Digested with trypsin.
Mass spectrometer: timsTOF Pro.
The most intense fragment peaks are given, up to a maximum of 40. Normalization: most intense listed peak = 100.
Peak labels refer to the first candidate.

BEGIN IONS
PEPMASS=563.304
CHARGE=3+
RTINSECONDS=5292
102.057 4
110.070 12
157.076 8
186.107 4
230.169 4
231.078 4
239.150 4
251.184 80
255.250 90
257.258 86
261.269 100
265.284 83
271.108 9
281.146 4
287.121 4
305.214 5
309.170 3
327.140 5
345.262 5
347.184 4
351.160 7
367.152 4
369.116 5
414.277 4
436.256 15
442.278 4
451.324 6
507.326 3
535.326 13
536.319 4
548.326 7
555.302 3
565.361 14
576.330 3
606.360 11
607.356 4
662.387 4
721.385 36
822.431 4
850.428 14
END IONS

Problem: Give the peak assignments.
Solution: y1 (451.324) | y2 (565.361) | b1 (436.256) | b2 (535.326) | b3 (606.360) | b4 (721.385) | b5 (850.428) | a2 (507.326) | a5 (822.431) | cleaved tag (305.214)

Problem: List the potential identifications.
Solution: [TMTpro]-MVADEC[Carbamidomethyl]LNK[TMTpro]
Conf.: 0.99
Competing matches: none

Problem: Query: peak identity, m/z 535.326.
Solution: At m/z 535.326: b2, corresponding to the first 2 residues (MV), charge 1+.

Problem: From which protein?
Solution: Huntingtin (Htt, A0A9J7J5N8), residues 138 to 146; it is shared, with other genes numbering 1.

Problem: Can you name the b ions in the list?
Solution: b1, b2, b3, b4 and b5.